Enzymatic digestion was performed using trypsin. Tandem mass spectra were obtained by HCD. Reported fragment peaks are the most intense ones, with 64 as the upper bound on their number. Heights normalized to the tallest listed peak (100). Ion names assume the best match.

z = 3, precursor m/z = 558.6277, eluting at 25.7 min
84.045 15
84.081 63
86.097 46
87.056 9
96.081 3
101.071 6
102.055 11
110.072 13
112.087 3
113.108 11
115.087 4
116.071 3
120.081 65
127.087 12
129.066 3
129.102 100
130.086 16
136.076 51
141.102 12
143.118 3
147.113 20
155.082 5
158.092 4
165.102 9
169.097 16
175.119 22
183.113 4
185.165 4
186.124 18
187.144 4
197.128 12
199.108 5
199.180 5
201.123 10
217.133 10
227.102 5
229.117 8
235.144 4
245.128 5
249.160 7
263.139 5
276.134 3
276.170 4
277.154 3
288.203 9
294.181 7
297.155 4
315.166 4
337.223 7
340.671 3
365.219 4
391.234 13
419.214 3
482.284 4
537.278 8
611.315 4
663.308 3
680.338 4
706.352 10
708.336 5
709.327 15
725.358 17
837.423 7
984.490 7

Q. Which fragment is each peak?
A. 84.045 immonium E-H2O, 84.081 immonium K-NH3, 86.097 immonium L/I, 101.071 immonium Q, 102.055 immonium E, 112.087 immonium R-NH3, 120.081 immonium F, 136.076 immonium Y, 158.092 y1-NH3, 169.097 b2-NH3, 175.119 y1, 186.124 b2, 199.108 b4-NH3 2+, 297.155 b3-H2O, 315.166 b3, 419.214 y7 2+, 537.278 y4, 706.352 b12-NH3 2+, 709.327 y6, 837.423 y7, 984.490 y8

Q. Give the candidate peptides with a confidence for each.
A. GKEVYLFKGDQYAR
Est. probability: 0.99

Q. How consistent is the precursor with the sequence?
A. Compared with the calculated m/z (558.6264), the error amounts to +2.4 ppm.

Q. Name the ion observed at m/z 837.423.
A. For m/z 837.423, the assignment is y7: the last 7 residues (KGDQYAR), charge 1+.